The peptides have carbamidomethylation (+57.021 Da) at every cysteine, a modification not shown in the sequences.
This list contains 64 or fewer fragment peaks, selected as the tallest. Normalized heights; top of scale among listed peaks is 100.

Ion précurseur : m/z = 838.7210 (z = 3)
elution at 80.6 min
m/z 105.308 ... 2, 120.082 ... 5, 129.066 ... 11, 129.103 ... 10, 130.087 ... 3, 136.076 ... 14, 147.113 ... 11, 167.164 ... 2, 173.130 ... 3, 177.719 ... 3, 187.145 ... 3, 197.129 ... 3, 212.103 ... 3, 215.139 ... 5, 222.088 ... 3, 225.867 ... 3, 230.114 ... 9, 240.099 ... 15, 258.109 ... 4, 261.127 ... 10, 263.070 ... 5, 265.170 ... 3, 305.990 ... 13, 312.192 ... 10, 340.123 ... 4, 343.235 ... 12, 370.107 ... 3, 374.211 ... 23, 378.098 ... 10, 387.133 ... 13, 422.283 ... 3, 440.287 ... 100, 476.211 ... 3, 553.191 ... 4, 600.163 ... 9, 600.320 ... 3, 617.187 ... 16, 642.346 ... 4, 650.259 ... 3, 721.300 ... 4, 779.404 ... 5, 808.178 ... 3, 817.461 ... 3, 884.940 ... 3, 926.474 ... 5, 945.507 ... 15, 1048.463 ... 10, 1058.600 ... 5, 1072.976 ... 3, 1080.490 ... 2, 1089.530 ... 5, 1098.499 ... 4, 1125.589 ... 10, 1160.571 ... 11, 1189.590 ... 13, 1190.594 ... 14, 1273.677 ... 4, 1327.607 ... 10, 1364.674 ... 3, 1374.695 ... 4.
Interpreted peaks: [(147.113, "y1 +K"), (343.235, "y3 +PV"), (440.287, "y4 +P"), (642.346, "y6 +SD"), (779.404, "y7 +H"), (926.474, "y8 +F"), (1089.530, "y9 +Y"), (1160.571, "y10 +A"), (1374.695, "y12 +TL"), (258.109, "b2 +EQ"), (129.103, "y1-H2O"), (130.087, "y1-NH3"), (240.099, "b2-H2O"), (387.133, "b3-H2O"), (617.187, "b5-H2O"), (230.114, "a2"), (187.145, "int(IT-CO)"), (197.129, "int(PV)"), (215.139, "int(IT)"), (263.070, "int(M(ox)D)"), (340.123, "int(HSD)"), (378.098, "int(M(ox)DD)"), (120.082, "F immonium"), (136.076, "Y immonium")]
Proposed peptide: EQM(ox)DDITQYTLAYFHSDPPVK
Chance of being right: 99%
PTMs: oxidation on M3 | Chemical formula: C112H164N26O38S | Mass error: -0.4 ppm | Cleavages seen: 10 of 20 | Organism: Clostridioides difficile | Precursor neutral mass: 2513.141 Da

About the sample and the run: Sample from Clostridioides difficile 630. The study characterises CotL, a spore coat protein of Clostridioides difficile needed for assembly of the spore coat and exosporium. Shotgun proteomics of purified spores was used to identify spore proteins. Only one run, from strain 630 spores, is deposited here. Sample conditions: strain: 630; material: spores; extract: total spore proteins, urea 8 M. Proteins were subjected to digestion with trypsin. Data were collected with HCD fragmentation on Q Exactive HF.